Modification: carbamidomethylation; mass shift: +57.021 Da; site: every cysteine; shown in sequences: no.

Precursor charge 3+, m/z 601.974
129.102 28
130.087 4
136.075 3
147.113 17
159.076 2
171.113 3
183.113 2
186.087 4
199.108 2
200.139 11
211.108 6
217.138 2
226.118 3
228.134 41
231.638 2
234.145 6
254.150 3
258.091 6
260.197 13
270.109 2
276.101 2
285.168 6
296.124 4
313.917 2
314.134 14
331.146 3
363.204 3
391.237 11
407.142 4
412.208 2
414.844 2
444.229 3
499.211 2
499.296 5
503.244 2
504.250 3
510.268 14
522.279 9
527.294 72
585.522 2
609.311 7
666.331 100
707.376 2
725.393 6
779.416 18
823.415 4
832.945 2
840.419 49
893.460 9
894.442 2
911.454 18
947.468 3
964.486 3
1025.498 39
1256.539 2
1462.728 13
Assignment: QRLEPTDANLGSMMLK
Probability: 0.99
Next best: none close
PTMs: none
Chemical formula: C75H130N22O25S2
Calculated monoisotopic mass: 1802.9019 Da
Intensity explained: 88%
Bonds covered: 12 of 15
Protein match: Putative dephospho-CoA kinase, CoaE (NVIE_025120, A0A060HTJ2)
Species: Nitrososphaera viennensis
Measured neutral mass: 1802.900 Da
Order not fixed by the main ion series: Q1-R2, L3-E4, P5-T6
Annotation:
129.102,y1-H2O
130.087,y1-NH3
147.113,y1
171.113,internal LG
186.087,internal AN
199.108,internal PT
200.139,internal NL-CO
228.134,internal NL
258.091,internal GSM-H2O
260.197,y2
276.101,internal GSM
285.168,b2
296.124,internal PTD-H2O
314.134,internal PTD
363.204,b6++
391.237,y3
407.142,internal GSMM
412.208,b7-NH3++
499.296,a4
504.250,b9-H2O++
510.268,b4-NH3
522.279,y4
527.294,b4
609.311,y5
666.331,y6
707.376,b6-H2O
725.393,b6
779.416,y7
840.419,b7
893.460,y8
894.442,b8-NH3
911.454,b8
947.468,y9-NH3
964.486,y9
1025.498,b9

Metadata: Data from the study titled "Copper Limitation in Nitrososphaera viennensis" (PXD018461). Biological source: Nitrososphaera viennensis EN76. Sample details: strain: EN76; material: cells; treatment: copper limitation (TETA chelator); time: 13 days; extract: TRIzol protein extract. For digestion, trypsin was used. The experiment used Q Exactive Plus as its mass spectrometer. Fragment peaks have been charge-reduced to 1+ wherever their charge could be determined.